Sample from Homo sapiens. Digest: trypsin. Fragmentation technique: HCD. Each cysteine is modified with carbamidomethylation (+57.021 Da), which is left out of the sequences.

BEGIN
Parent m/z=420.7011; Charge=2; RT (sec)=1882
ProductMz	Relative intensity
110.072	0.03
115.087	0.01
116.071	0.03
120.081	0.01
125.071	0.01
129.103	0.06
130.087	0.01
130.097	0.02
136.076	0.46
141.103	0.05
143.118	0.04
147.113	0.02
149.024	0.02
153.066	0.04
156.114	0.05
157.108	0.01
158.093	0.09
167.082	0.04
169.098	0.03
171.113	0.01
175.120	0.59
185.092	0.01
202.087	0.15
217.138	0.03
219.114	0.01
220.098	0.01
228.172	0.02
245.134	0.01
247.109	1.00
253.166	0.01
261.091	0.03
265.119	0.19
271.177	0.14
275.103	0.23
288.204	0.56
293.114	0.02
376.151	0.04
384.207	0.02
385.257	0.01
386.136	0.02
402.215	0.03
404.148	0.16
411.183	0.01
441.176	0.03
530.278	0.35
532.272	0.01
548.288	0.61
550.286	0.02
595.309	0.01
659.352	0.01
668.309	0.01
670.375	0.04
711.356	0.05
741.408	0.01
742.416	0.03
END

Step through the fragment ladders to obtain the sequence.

Precursor m/z = 420.7011, charge = 2+, neutral mass = 839.388 Da.

Reading from the C-terminal end, the y series starts at water plus a proton (19.018):
y1 175.120: +156.102 = R
y2 288.204: +113.084 = L/I
y4 548.288: +260.084 = perhaps E + M (order unknown)
y5 711.356: +163.068 = Y
From: last y ion; to: whole peptide (MH+); difference: 129.04 = E

That gives EY{260.084}LR; these steps do not settle the rest. Each L may be isoleucine.

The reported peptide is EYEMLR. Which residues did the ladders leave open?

260.084 = EM (calculated 260.083)
The whole peptide comes to 839.385 Da, against 839.388 measured.

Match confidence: 90%
Ion assignments: 136.08 is Imm-Y, 157.11 is y1-H2O, 158.09 is y1-NH3, 175.12 is y1, 217.14 is internal-ML-CO, 245.13 is internal-ML, 261.09 is internal-EM, 265.12 is a2, 271.18 is y2-NH3, 275.10 is b2-H2O, 288.20 is y2, 293.11 is b2, 402.22 is y3-NH3, 404.15 is b3-H2O, 530.28 is y4-H2O, 548.29 is y4, 711.36 is y5